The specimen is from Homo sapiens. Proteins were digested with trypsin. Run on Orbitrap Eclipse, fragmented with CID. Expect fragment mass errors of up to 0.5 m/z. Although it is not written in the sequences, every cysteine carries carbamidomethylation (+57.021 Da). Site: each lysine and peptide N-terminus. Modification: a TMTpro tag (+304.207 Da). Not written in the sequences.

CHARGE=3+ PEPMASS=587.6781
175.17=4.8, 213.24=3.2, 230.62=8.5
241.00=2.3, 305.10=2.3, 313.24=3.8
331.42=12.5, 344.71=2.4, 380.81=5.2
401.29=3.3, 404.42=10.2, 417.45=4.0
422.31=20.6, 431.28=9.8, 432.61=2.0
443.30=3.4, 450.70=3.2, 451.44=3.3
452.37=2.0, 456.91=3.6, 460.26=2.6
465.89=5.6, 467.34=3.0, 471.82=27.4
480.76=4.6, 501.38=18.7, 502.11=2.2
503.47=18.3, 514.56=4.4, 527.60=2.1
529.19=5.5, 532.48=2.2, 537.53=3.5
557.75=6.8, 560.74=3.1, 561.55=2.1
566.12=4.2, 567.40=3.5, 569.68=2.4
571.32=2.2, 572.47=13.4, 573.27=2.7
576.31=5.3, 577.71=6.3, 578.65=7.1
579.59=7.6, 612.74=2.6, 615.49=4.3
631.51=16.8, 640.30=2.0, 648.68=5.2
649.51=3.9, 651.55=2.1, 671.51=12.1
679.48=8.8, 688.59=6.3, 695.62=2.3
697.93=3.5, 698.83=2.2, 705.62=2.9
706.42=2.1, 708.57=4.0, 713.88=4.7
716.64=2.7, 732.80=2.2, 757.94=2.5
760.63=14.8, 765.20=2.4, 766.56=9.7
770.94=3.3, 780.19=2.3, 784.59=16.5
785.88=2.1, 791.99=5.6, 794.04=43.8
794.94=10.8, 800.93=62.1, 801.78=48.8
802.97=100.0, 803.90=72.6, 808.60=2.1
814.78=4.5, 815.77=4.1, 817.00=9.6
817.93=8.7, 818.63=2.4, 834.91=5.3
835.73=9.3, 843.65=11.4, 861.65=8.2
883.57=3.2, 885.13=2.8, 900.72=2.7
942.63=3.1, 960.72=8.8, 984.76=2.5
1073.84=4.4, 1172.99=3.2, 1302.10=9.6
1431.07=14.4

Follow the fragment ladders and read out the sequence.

The precursor at m/z 587.6781, charge 3+, has a neutral mass of 1760.012 Da.

y series, C-terminal residue first, counted from water plus a proton (19.018):
y1 175.17: +156.15 = R
y2 331.42: +156.25 = R
y 688.59: +357.17 = a gap, not read here
y 900.72: +212.13 = tentatively D + P, or L/I + V, order unknown
Taking the last y ion from MH+ leaves 860.30 = a gap, not read here

Beginning at a proton (1.007), read the b ions from the N-terminus:
b1 404.42: +403.41 = V with the terminal +304.21
b2 503.47: +99.05 = V
b3 631.51: +128.04 = Q
b4 760.63: +129.12 = E
b5 861.65: +101.02 = T
b6 960.72: +99.07 = V
b7 1073.84: +113.12 = L/I
b8 1172.99: +99.15 = V
b9 1302.10: +129.11 = E
b10 1431.07: +128.97 = E
MH+ - H2O - last b ion: 311.94 = tentatively R + R

The spectrum is assigned to VVQETVLVEERR, calculated mass 1760.012 Da. Caveat: nothing in these steps tells L from I.

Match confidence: secure, 99%
Matched peaks:
ion	m/z
b11++	794.04
y8++	501.38
b2	503.47
b3	631.51
y6-NH3	784.59
b4	760.63
b10	1431.07
y4-NH3	572.47
y2	331.42
y5-NH3	671.51
b5-H2O	843.65
b1	404.42
b9	1302.10
y11++	679.48
b6	960.72
b5	861.65
y5	688.59
y1	175.17
b7	1073.84
y9++	566.12
b8	1172.99
y7	900.72
y4-NH3 iso1	573.27